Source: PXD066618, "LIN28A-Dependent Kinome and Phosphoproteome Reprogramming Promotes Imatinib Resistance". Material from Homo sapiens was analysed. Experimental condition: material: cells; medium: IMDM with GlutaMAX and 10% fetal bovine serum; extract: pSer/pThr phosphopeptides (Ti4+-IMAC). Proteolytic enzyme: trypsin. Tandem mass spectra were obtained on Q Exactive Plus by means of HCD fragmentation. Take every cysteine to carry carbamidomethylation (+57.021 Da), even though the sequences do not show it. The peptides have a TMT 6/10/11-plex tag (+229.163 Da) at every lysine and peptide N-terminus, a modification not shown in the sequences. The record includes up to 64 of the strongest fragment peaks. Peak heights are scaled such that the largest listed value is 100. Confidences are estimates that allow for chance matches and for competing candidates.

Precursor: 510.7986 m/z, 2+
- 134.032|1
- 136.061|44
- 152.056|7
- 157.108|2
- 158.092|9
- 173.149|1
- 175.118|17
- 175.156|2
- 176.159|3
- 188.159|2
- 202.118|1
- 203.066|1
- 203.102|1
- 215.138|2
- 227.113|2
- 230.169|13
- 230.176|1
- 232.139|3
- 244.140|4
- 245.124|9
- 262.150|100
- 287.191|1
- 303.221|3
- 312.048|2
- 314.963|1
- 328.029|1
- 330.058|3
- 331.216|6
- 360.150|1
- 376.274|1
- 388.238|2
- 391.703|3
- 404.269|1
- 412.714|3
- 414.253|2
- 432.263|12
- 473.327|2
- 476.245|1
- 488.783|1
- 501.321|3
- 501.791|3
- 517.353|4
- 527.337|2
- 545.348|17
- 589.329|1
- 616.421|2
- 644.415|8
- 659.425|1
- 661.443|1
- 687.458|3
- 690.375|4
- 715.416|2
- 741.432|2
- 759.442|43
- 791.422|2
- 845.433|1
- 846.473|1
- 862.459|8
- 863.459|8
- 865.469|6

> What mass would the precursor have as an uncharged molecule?
1019.583 Da. Working: subtract the proton mass 1.00728 from the m/z, then multiply by 2.

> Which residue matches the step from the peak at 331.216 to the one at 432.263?
The gap amounts to 101.047; the matching residue is threonine (T) at residue mass 101.048.

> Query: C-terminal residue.
Residue: arginine (R).

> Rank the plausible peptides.
TTLVDSR (prob. 99%)

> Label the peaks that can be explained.
262.150 is y2; 759.442 is b5; 175.118 is y1; 545.348 is b3; 230.169 is cleaved tag; 432.263 is b2; 245.124 is y2-NH3; 158.092 is y1-NH3; 644.415 is b4; 331.216 is b1; 517.353 is a3; 244.140 is y2-H2O; 690.375 is y6; 303.221 is a1; 501.791 is parent-H2O²⁺; 616.421 is a4; 527.337 is b3-H2O; 741.432 is b5-H2O; 215.138 is int(TL); 414.253 is b2-H2O; 157.108 is y1-H2O; 360.150 is y3-NH3; 589.329 is y5; 404.269 is a2; 846.473 is b6; 203.066 is int(DS); 476.245 is y4

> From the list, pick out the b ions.
b1, b2, b3, b4, b5 and b6.

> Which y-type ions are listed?
y1, y2, y4, y5 and y6.